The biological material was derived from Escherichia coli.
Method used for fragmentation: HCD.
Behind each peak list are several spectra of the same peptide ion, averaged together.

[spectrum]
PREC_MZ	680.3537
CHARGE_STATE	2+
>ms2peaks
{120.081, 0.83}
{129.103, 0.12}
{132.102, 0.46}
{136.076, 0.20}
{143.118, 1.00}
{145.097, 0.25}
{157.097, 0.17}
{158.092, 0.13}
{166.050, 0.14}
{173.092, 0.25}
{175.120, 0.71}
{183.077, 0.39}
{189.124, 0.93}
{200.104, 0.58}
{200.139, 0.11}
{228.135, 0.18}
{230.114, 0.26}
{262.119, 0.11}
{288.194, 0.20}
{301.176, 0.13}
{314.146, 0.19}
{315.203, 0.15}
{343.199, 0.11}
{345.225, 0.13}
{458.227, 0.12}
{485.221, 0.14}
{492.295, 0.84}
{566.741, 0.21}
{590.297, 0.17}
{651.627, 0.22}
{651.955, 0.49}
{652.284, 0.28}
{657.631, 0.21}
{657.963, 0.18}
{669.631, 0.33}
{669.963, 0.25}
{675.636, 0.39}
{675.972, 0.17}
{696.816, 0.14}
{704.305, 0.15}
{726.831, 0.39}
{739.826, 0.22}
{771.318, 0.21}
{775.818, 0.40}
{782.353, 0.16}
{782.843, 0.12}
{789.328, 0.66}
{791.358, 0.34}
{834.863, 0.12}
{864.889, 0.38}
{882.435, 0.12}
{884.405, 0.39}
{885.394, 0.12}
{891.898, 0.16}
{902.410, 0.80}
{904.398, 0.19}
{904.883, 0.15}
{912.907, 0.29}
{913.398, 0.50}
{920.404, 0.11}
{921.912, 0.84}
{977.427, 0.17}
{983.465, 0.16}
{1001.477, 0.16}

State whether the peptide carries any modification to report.
No reportable modification.

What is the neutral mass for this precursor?
(m/z − 1.00728) × 2 = 1358.693 Da.

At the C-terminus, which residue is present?
L/I, that is, leucine or isoleucine.

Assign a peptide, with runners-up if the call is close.
- TAGIDTDDIVAVGL 99%

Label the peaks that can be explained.
132.102 is y1, 145.097 is a2, 173.092 is b2, 189.124 is y2, 228.135 is internal AVG, 230.114 is b3, 288.194 is y3, 315.203 is a4, 343.199 is b4, 458.227 is b5, 771.318 is b8-H2O, 789.328 is b8, 884.405 is b9-H2O, 885.394 is b9-H2O iso1, 902.410 is b9, 983.465 is b10-H2O, 1001.477 is b10

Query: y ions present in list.
y1, y2 and y3.

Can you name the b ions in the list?
b2, b3, b4, b5, b8, b9 and b10.

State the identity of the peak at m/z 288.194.
The signal at m/z 288.194 is annotated y3: the last 3 residues (VGL), charge 1+.